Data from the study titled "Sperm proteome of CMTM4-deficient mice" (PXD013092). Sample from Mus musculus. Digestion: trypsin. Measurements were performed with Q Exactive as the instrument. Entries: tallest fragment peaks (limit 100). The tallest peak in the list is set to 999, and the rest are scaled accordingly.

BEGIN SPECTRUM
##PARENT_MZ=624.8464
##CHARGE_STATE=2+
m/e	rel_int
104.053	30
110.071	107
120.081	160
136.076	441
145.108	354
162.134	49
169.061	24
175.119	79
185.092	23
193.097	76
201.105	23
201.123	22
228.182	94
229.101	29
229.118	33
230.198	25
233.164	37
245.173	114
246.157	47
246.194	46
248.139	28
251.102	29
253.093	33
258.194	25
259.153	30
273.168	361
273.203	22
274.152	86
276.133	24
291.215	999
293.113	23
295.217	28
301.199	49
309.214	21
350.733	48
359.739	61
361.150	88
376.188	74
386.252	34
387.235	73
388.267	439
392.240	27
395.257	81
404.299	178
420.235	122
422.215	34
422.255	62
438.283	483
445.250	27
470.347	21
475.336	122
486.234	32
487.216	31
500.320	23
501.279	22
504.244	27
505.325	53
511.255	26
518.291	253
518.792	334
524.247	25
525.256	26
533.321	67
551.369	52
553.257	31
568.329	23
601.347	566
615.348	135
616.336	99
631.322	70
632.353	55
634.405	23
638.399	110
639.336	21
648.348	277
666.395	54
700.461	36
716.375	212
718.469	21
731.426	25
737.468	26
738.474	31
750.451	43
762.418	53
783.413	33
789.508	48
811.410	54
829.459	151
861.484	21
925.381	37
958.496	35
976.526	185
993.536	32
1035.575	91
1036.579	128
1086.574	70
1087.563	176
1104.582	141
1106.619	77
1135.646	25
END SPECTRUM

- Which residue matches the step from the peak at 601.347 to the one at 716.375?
  A gap of 115.028 fits aspartate (D), residue mass 115.027.

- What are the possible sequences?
  (+144.10)-QFLDYFK(+144.10)
Match confidence: almost certain

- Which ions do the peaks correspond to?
  120.081: imm(F)
136.076: imm(Y)
145.108: intact tag
201.123: internal LD-28
229.118: internal LD
245.173: a1
273.168: b1
273.203: y1-18
291.215: y1
376.188: internal FLD
392.240: a2
420.235: b2
438.283: y2
505.325: a3
533.321: b3
601.347: y3
616.336: prec-17^2
631.322: b4-17
648.348: b4
716.375: y4
783.413: a5
811.410: b5
829.459: y5
976.526: y6

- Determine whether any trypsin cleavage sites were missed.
  Missed sites: 0.

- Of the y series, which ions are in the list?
  y1, y2, y3, y4, y5 and y6.